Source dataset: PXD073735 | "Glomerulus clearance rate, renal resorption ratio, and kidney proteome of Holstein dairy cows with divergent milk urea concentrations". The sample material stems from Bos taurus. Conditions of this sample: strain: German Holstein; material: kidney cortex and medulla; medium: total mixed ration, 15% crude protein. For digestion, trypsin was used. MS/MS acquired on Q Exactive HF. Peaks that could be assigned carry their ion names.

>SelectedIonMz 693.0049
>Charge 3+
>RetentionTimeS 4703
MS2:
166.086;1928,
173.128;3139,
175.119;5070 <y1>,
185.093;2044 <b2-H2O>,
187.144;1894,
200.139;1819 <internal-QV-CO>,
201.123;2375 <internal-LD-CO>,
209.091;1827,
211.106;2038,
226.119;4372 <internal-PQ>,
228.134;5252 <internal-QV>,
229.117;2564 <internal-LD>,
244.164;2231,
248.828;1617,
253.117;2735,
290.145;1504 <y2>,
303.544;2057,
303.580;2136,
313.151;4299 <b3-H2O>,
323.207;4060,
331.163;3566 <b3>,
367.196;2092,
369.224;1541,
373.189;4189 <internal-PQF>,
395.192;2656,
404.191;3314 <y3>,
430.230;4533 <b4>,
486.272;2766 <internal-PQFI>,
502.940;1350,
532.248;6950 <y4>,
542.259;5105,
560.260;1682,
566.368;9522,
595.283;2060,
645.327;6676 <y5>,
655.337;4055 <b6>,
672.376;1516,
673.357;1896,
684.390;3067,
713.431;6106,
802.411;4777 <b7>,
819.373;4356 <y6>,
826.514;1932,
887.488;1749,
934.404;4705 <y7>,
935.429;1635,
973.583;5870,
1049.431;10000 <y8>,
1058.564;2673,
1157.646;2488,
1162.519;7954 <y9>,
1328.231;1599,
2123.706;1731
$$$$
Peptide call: TTQVPQFILDDC(pam)IQNDR
Posterior probability: 99%
Theoretical neutral mass: 2075.9946 Da | Precursor error: -0.8 ppm | Explained intensity: 54% | Backbone bonds with an ion: 13 of 16 | From protein: ATP-dependent RNA helicase A (DHX9, Q28141) | Position in protein: 415-431 | Organism: Bos taurus | Precursor neutral mass: 2075.993 Da | Order taken from the database: T1-Q3, P5-Q6
Probable co-eluting peptide: EPSVFIFPPKPK [z=2] - y2 at 244.164 | y5 at 566.368 | b6 at 673.357 | y6 at 713.431 | y7 at 826.514 | y8 at 973.583